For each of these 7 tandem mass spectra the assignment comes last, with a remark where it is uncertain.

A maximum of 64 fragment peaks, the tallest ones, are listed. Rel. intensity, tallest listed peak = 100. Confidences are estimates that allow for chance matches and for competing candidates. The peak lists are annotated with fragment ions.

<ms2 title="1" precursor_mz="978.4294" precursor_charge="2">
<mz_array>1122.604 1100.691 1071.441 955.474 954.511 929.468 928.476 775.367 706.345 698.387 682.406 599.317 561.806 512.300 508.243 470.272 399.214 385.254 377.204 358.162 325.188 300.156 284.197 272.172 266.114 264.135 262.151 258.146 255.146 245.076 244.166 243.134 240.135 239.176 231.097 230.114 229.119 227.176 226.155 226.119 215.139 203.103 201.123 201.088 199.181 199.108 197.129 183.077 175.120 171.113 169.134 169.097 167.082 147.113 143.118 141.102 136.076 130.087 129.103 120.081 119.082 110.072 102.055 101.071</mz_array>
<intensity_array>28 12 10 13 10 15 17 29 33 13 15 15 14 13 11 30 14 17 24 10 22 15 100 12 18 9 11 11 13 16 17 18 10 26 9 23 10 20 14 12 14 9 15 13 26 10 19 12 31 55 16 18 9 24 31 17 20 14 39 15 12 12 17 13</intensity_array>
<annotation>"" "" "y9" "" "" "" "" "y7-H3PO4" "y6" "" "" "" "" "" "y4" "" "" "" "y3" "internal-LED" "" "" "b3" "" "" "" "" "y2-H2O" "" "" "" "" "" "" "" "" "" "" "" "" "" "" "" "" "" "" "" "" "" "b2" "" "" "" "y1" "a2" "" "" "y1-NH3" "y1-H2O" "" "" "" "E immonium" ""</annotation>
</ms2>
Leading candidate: GLLLEDDEPTS(ph)PTMTEK, very likely, 95%
Modified residues: phosphorylation on S11
Formula: C79H131N18O35PS
Share of listed intensity explained: 34%
Organism: Neurospora crassa
Observed mass: 1954.844 Da

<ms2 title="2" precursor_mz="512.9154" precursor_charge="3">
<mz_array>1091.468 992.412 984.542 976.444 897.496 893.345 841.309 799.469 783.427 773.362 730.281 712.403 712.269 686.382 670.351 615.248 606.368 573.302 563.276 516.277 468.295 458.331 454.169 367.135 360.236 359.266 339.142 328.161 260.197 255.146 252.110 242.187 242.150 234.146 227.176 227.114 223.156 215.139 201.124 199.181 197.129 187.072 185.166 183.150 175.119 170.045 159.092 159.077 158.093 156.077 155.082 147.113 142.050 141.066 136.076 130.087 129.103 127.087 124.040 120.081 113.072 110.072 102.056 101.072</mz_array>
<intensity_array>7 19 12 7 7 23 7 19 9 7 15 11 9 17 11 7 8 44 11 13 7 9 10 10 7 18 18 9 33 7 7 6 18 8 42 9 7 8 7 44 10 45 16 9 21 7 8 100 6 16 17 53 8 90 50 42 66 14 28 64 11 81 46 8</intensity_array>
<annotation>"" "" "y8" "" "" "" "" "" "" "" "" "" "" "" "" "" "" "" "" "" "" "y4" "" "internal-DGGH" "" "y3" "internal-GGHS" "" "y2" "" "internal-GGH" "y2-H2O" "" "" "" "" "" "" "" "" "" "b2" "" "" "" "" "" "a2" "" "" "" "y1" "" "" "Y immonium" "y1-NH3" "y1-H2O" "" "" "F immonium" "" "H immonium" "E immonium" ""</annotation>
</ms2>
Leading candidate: GEDGGHSFEYVVLK, near certain, 99%
Modified residues: none
Formula: C69H101N17O23
Share of listed intensity explained: 48%
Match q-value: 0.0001
Organism: Neurospora crassa
Observed mass: 1535.724 Da

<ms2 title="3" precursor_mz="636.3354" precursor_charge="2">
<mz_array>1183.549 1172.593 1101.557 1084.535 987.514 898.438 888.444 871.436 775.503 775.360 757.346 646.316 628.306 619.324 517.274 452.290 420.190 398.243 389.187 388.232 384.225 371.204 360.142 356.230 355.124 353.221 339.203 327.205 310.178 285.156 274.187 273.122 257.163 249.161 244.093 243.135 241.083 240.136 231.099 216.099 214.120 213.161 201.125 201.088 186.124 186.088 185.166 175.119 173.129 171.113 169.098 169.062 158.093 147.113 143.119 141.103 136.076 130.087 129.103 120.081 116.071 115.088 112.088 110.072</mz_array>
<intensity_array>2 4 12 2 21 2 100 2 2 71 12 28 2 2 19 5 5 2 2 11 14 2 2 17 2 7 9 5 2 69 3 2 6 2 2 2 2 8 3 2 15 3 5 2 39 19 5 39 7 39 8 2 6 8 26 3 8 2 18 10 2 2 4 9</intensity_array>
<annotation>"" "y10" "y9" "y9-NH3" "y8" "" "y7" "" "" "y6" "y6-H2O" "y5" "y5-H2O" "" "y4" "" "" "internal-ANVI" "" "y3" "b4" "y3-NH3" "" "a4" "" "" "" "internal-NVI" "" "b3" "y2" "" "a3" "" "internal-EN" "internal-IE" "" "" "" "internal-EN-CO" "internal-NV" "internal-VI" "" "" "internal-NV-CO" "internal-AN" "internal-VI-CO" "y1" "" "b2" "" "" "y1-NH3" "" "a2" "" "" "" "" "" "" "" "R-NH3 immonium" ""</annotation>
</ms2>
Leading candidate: VANVIEEENVR, near certain, 99%
Modified residues: none
Formula: C53H90N16O20
Share of listed intensity explained: 81%
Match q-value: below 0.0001
Organism: Neurospora crassa
Observed mass: 1270.656 Da

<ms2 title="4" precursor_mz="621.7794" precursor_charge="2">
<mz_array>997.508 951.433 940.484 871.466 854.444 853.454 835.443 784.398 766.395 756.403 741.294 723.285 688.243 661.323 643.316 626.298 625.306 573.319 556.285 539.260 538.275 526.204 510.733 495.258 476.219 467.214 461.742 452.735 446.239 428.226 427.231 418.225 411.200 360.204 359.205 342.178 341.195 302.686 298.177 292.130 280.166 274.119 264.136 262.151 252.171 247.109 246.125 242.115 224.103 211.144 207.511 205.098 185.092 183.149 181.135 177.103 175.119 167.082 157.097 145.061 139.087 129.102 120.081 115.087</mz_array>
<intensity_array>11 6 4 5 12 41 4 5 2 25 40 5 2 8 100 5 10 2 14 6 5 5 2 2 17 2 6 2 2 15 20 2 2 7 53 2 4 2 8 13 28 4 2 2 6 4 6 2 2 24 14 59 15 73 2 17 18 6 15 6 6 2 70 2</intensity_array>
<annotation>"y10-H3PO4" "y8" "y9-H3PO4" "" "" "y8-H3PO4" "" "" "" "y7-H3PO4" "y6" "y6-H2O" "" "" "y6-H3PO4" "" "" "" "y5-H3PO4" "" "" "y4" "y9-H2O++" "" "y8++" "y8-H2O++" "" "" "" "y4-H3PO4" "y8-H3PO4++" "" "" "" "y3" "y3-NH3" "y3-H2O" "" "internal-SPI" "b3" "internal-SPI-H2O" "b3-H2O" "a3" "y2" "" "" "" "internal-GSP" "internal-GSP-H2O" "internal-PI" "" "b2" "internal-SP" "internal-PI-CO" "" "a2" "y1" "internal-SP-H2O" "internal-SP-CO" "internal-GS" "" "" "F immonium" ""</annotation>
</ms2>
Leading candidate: FGSPISQS(ph)PSR, near certain, 99%
Modified residues: phosphorylation on S8
Formula: C50H80N15O20P
Share of listed intensity explained: 85%
Organism: Neurospora crassa
Observed mass: 1241.544 Da

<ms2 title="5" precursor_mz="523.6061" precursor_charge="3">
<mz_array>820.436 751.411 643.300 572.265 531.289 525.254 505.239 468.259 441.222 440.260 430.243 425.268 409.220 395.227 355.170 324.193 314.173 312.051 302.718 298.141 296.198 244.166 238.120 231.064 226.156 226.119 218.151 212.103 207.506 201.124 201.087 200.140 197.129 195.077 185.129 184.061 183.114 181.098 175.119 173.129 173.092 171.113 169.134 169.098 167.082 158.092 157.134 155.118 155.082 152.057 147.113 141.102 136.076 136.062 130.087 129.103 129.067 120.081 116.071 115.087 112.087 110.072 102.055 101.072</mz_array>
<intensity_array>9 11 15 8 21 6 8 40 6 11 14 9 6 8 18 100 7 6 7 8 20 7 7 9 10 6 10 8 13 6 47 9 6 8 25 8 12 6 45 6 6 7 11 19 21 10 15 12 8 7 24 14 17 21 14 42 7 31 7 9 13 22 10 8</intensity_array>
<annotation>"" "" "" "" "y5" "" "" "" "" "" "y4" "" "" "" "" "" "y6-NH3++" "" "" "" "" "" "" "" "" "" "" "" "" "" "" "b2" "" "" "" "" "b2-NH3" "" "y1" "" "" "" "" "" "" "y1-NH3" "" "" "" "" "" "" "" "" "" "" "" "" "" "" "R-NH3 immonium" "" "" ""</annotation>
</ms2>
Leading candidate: KATATSIAT(ph)ITGPTR, toss-up, 45%; else KATATS(ph)IATITGPTR, long shot, 25%; else KATAT(ph)SIATITGPTR, long shot, 10%; else KAT(ph)ATSIATITGPTR, long shot, 10%
Same sequence; the site is what is uncertain.
Organism: Neurospora crassa
Observed mass: 1567.796 Da

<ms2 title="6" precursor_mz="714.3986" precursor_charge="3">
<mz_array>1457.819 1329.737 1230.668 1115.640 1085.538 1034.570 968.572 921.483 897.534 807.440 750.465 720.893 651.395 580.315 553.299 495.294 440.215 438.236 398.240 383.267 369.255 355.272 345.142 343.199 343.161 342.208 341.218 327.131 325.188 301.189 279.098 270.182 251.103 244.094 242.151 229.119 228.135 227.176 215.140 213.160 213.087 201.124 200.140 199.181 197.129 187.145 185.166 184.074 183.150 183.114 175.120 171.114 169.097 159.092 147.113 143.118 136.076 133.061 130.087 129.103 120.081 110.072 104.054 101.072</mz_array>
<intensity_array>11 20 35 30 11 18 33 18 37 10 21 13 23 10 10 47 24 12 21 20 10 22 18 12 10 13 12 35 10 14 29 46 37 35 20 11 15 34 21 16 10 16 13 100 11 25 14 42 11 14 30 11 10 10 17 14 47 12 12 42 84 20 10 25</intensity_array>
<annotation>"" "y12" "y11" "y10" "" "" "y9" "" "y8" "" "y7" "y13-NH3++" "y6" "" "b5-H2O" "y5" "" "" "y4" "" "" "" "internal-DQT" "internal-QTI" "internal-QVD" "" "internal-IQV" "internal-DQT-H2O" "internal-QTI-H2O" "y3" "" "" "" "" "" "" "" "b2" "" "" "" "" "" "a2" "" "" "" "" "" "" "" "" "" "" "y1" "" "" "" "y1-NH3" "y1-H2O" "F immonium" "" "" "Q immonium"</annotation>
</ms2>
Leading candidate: LLDQTIQVDFAFVRPPPGK, near certain, 99%
Modified residues: none
Formula: C100H157N25O27
Share of listed intensity explained: 49%
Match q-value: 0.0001
Organism: Neurospora crassa
Observed mass: 2140.174 Da

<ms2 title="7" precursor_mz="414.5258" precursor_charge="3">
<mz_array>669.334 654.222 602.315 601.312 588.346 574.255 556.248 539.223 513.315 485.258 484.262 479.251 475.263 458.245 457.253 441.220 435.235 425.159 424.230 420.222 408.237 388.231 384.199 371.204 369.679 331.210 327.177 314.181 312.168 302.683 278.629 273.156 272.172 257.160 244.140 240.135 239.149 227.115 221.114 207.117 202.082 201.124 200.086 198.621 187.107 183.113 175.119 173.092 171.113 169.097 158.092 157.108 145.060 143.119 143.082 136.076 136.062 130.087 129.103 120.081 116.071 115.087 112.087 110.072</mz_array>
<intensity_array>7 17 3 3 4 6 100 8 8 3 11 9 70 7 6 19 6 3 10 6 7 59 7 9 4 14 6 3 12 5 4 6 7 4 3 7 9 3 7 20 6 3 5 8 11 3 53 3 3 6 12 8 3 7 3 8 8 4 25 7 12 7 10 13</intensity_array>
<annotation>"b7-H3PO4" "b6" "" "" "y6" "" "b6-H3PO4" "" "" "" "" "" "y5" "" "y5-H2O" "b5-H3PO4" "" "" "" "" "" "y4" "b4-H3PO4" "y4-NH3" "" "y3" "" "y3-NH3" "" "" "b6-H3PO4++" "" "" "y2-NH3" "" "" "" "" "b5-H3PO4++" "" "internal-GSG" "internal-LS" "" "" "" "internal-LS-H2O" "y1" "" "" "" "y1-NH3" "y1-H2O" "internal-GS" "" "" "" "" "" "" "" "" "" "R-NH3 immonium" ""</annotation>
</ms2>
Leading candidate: RT(ph)GSGDLSGGVR, likely, 65%; else RTGS(ph)GDLSGGVR, long shot, 30%
Same sequence; the site is what is uncertain.
Organism: Neurospora crassa
Observed mass: 1240.556 Da

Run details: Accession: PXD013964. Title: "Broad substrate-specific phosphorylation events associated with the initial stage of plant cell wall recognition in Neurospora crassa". Species of origin: Neurospora crassa. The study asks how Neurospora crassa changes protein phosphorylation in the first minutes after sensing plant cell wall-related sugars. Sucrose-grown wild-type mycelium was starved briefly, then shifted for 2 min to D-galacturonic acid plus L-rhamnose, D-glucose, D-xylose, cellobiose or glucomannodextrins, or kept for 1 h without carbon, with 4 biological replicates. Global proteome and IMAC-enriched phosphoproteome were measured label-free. Proteins were digested with trypsin. Recorded on Q Exactive.